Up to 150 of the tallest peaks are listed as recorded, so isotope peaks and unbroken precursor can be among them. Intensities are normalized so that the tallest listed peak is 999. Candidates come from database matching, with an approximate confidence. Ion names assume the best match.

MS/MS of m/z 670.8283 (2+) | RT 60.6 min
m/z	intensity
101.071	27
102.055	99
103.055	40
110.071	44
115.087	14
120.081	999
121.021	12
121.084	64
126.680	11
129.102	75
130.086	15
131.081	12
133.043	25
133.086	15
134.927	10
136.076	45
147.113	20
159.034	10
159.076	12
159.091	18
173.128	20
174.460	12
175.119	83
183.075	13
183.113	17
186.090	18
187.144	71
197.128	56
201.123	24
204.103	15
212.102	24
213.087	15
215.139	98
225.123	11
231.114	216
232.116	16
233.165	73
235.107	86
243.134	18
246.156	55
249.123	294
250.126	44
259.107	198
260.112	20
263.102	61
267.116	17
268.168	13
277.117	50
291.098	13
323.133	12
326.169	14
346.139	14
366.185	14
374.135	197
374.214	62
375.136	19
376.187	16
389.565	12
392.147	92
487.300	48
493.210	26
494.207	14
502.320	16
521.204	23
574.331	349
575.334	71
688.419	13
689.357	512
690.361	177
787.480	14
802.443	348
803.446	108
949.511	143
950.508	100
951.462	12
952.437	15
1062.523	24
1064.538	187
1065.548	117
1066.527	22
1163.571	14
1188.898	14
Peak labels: 101.07 imm(Q), 102.06 a1, 120.08 imm(F), 121.08 imm(F) isotope, 173.13 internal SL-CO, 175.12 y1, 183.11 internal SL-H2O, 201.12 internal SL, 235.11 internal FD-CO, 246.16 y2, 249.12 a2, 250.13 a2 isotope, 259.11 b2-H2O, 260.11 b2-H2O isotope, 263.10 internal FD, 277.12 b2, 374.14 b3-H2O, 374.21 y3, 375.14 b3-H2O isotope, 376.19 internal DFL, 392.15 b3, 487.30 y4, 521.20 b4-H2O, 574.33 y5, 575.33 y5 isotope, 689.36 y6, 690.36 y6 isotope, 802.44 y7, 803.45 y7 isotope, 949.51 y8, 950.51 y8 isotope, 1064.54 y9, 1065.55 y9 isotope
Candidate: EFDFLDSLQAR - high, 99%
PTMs: none
Precursor mass error: +0.9 ppm
Explained intensity: 78%
Bond coverage: 9 of 10
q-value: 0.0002
Species: Helicobacter pylori
Measured neutral mass: 1339.642 Da
Order taken from the database: E1-F2

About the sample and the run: For digestion, trypsin was used.